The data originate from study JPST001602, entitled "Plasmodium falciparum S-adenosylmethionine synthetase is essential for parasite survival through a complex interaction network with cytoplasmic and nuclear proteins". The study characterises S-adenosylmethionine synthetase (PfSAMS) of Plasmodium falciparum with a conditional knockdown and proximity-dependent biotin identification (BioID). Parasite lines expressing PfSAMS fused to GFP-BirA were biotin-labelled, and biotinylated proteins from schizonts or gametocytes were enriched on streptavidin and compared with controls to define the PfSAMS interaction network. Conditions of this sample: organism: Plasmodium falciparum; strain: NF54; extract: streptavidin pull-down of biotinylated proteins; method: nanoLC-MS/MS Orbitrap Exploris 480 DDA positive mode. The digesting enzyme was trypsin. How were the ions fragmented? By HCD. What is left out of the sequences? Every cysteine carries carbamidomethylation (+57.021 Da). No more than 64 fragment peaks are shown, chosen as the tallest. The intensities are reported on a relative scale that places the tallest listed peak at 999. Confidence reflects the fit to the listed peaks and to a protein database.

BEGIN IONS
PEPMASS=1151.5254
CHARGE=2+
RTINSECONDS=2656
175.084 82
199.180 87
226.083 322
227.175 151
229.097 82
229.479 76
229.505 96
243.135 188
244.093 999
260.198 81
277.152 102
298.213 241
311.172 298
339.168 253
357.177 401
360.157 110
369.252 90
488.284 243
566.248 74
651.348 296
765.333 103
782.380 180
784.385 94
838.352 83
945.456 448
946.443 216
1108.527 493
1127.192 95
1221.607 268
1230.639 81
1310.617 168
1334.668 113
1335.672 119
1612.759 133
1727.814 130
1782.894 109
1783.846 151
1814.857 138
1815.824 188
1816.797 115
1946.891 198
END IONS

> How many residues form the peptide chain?
Number of residues: 18.

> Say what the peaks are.
260.198 = y2 | 488.284 = y4 | 651.348 = y5 | 782.380 = y6 | 945.456 = y7 | 1108.527 = y8 | 1221.607 = y9 | 1334.668 = y10 | 1612.759 = y12 | 1727.814 = y13 | 1814.857 = y14 | 244.093 = b2 | 357.177 = b3 | 226.083 = b2-H2O | 339.168 = b3-H2O | 199.180 = internal LL-CO | 227.175 = internal LL | 1335.672 = y10 iso1

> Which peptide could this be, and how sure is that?
ENIMSDDYLLYYMYNNIK
Conf.: 0.99

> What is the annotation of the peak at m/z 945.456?
m/z 945.456 = y7; the last 7 residues (YMYNNIK), charge 1+.